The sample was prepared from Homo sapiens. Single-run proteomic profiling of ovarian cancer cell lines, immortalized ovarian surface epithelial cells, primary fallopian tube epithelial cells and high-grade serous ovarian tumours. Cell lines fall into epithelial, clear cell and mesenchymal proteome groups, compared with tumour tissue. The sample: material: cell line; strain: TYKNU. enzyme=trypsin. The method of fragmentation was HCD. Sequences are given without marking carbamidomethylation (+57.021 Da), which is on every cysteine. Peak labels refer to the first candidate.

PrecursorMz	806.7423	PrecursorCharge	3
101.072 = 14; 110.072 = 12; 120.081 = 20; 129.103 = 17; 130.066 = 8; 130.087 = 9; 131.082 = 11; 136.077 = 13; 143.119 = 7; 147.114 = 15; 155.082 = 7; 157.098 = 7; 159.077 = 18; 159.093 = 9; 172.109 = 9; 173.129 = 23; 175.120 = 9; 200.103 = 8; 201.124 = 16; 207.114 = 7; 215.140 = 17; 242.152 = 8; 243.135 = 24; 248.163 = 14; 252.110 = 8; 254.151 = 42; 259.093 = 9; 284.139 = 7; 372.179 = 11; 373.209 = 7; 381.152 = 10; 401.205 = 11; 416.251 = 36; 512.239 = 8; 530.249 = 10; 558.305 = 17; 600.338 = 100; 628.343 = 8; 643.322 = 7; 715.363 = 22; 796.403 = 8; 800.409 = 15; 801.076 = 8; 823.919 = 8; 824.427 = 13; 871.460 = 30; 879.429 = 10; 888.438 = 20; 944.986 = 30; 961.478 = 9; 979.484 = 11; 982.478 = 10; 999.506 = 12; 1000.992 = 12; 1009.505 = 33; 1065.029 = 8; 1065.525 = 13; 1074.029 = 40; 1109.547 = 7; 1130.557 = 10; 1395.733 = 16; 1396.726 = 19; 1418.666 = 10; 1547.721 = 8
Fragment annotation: 147.114 (y_1), 248.163 (y_2), 416.251 (y_4), 600.338 (y_6), 715.363 (y_7), 871.460 (y_9), 999.506 (y_10), 1395.733 (y_13), 823.919 (y_15^2), 888.438 (y_16^2), 944.986 (y_17^2), 1009.505 (y_18^2), 1074.029 (y_19^2), 1130.557 (y_20^2), 159.077 (b_2), 401.205 (b_4), 530.249 (b_5), 643.322 (b_6), 512.239 (b_9^2), 129.103 (y_1-H2O), 130.087 (y_1-NH3), 982.478 (y_10-NH3), 879.429 (y_16-H2O^2), 1000.992 (y_18-NH3^2), 1065.029 (y_19-H2O^2), 1065.525 (y_19-NH3^2), 254.151 (b_3-H2O), 131.082 (a_2), 373.209 (a_4), 801.076 (precursor-NH3^3), 157.098 (GV internal), 173.129 (SL-CO internal), 201.124 (SL internal), 215.140 (LE-CO internal), 242.152 (LQ internal), 243.135 (LE internal), 252.110 (NH internal), 259.093 (EE internal), 284.139 (PW internal), 372.179 (LEE internal), 381.152 (ENH internal), 101.072 (imm. Q), 110.072 (imm. H), 159.093 (imm. W), 824.427 (y_15^2 iso1), 1396.726 (y_13 iso1)
Best candidate: ASLEEIENHPWLQGVDPSPATK
Confidence in the match: firm
Modified residues: none
Formula: C107H164N28O36
Monoisotopic mass: 2417.1863 Da
Matched intensity: 81%
Source protein: SNF-related serine/threonine-protein kinase (SNRK, Q9NRH2)
Position in protein: 258-279
Observed mass: 2417.205 Da
Residues the ladder does not order: A1-S2, N8-H9, P10-L12, G14-V15, P17-S18, P19-A20